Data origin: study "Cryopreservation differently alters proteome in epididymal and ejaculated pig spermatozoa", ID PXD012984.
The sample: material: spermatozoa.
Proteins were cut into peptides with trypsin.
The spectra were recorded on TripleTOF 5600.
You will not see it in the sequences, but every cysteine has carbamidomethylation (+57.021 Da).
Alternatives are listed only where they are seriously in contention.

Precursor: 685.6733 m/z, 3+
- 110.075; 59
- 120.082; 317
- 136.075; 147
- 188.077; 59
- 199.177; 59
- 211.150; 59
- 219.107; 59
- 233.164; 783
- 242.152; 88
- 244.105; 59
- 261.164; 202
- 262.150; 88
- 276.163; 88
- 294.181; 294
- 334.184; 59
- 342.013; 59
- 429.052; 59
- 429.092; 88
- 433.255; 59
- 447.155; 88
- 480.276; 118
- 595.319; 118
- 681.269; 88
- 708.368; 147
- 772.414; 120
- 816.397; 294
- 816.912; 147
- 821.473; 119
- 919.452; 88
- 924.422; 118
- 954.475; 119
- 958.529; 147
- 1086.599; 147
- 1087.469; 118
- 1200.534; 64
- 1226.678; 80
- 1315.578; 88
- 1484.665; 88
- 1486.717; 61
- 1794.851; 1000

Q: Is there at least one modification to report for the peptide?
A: No.

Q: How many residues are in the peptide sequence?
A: 17 residues.

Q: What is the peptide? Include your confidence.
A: FIYSEDDVQHLIDSVFK (prob. 0.99)

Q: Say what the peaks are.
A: 120.08 is F immonium, 136.08 is Y immonium, 233.16 is a2, 261.16 is b2, 294.18 is y2, 480.28 is y4, 595.32 is y5, 708.37 is y12^2+, 816.40 is y14^2+, 821.47 is y7, 954.48 is y16^2+, 958.53 is y8, 1086.60 is y9, 1794.85 is y15

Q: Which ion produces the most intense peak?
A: mz=1794.851; ion=y15; description=the last 15 residues (YSEDDVQHLIDSVFK), charge 1+

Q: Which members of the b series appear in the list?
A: b2.

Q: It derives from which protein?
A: Fibrous sheath interacting protein 2 (FSIP2, A0A8W4FAN8), residues 4552 to 4568 (shared; other genes: 2).